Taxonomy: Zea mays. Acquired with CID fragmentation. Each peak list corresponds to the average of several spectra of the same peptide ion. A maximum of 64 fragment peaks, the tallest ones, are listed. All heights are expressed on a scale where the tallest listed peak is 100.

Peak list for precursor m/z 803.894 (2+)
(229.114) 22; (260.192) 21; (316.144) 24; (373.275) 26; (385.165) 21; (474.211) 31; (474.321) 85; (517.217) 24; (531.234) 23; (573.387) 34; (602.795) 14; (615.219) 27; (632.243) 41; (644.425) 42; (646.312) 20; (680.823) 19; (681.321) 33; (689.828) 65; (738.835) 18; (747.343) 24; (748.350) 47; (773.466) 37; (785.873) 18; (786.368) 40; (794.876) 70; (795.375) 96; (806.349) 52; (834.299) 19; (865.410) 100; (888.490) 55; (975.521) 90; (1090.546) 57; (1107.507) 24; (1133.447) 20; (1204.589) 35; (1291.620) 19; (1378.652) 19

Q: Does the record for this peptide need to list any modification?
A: No, none.

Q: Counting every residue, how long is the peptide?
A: It contains 15 residues.

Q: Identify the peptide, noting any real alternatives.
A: IDSSNDSDEAVTLLK - 99%

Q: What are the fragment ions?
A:
mz,ion
229.114,b2
260.192,y2
316.144,b3
373.275,y3
385.165,b4-18
474.321,y4
517.217,b5
573.387,y5
602.795,y11(2+)
615.219,b6-17
632.243,b6
644.425,y6
646.312,y12(2+)
680.823,y13-18(2+)
681.321,y13-17(2+)
689.828,y13(2+)
738.835,y14-17(2+)
747.343,y14(2+)
773.466,y7
794.876,precursor-18(2+)
795.375,precursor-17(2+)
834.299,b8
888.490,y8
975.521,y9
1090.546,y10
1133.447,b11
1204.589,y11
1291.620,y12
1378.652,y13

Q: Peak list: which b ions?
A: b2, b3, b5, b6, b8 and b11.